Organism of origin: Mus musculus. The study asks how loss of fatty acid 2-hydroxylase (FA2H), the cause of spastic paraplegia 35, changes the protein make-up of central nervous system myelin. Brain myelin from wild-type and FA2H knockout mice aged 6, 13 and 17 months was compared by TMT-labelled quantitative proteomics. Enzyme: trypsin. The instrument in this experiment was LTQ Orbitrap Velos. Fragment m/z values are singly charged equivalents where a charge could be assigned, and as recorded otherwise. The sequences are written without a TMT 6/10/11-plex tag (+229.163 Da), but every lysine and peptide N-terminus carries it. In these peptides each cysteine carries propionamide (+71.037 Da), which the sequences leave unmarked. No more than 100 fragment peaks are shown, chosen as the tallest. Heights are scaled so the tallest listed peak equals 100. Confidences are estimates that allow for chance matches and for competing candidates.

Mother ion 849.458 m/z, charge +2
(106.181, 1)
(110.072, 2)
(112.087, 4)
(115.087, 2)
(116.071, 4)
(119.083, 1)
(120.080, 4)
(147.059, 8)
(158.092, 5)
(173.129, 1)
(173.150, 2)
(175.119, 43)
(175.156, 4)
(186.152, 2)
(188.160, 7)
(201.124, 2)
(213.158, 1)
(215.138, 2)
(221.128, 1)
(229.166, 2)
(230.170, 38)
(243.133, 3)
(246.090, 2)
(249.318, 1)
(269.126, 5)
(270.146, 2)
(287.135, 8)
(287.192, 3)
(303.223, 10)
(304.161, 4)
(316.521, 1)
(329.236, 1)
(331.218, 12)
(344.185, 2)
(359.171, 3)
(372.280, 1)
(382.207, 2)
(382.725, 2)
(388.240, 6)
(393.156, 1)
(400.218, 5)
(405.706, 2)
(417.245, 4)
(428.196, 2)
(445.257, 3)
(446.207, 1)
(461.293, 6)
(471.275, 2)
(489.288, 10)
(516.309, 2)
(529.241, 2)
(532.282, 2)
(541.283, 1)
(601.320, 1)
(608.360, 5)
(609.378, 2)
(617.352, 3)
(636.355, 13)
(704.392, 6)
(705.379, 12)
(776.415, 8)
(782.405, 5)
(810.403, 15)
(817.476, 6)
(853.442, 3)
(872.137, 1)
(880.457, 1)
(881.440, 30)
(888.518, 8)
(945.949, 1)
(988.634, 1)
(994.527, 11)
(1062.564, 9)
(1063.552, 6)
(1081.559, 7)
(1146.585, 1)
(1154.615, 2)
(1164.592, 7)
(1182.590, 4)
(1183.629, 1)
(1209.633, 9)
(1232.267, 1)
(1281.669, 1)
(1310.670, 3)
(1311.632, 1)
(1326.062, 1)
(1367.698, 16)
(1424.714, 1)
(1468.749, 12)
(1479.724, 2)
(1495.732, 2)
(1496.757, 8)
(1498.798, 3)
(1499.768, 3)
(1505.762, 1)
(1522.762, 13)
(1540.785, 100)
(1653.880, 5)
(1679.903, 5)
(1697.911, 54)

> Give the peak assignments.
R-NH3 immonium 112.087, F immonium 120.080, y1-NH3 158.092, LS-CO internal 173.129, y1 175.119, LS internal 201.124, VL internal 213.158, LE-CO internal 215.138, intact tag 230.170, LE internal 243.133, CA internal 246.090, y2-NH3 287.135, a1 303.223, y2 304.161, b1 331.218, y6-NH3++ 344.185, b2 388.240, FCA internal 393.156, y3-NH3 400.218, y3 417.245, CALS internal 446.207, a3 461.293, b3-H2O 471.275, b3 489.288, y4 516.309, a4 608.360, b4 636.355, y6 704.392, a5 782.405, b5 810.403, y7 817.476, a6 853.442, b6 881.440, y8 888.518, b7 994.527, y9 1062.564, b8-H2O 1063.552, b8 1081.559, a9 1154.615, b9-H2O 1164.592, b9 1182.590, y10 1209.633, b10 1281.669, y11 1310.670, y12 1367.698, p 1697.911

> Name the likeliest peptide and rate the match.
TGTFCALSTVLER - 99%

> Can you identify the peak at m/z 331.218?
Peak at m/z 331.218, assigned b1: the first residue (T), charge 1+.

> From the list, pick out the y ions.
y1, y2, y3, y4, y6, y7, y8, y9, y10, y11 and y12.

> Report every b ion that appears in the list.
b1, b2, b3, b4, b5, b6, b7, b8, b9 and b10.

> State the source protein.
Receptor-type tyrosine-protein phosphatase alpha (Ptpra, P18052), residues 766 to 778.